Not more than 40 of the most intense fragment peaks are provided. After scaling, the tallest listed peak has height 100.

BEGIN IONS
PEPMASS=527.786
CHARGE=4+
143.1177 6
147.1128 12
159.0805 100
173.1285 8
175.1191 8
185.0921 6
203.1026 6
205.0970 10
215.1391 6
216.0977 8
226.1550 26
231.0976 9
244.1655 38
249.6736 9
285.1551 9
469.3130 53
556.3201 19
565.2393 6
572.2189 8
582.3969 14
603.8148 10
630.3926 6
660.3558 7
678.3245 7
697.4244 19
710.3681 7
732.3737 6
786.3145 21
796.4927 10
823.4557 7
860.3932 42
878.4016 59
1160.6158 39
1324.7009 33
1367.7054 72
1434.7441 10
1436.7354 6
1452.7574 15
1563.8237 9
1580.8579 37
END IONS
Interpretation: LKNGLSQPSEEEVDIPKPK - 0.90
PTMs: none; Molecular formula: C92H154N24O32; Calculated monoisotopic mass: 2107.1161 Da; Explained intensity: 33%; Bonds covered: 7 of 18
What each peak is: 147.1128 = y1; 244.1655 = y2; 469.3130 = y4; 582.3969 = y5; 697.4244 = y6; 796.4927 = y7; 1367.7054 = y12; 226.1550 = y2-H2O; 285.1551 = internal NGL; 572.2189 = internal PSEEE

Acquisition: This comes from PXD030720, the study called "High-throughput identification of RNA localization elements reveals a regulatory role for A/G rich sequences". Species of origin: Mus musculus. The sample: material: RNA pull-down eluate from differentiated neuronal cell lysate; extract: desthiobiotinylated RNA affinity purification. The peptides come from proteins digested with trypsin. The experiment used Q Exactive HF as its mass spectrometer. These are deconvoluted peaks, so an ion of higher charge, the precursor included, can appear at its 1+ m/z.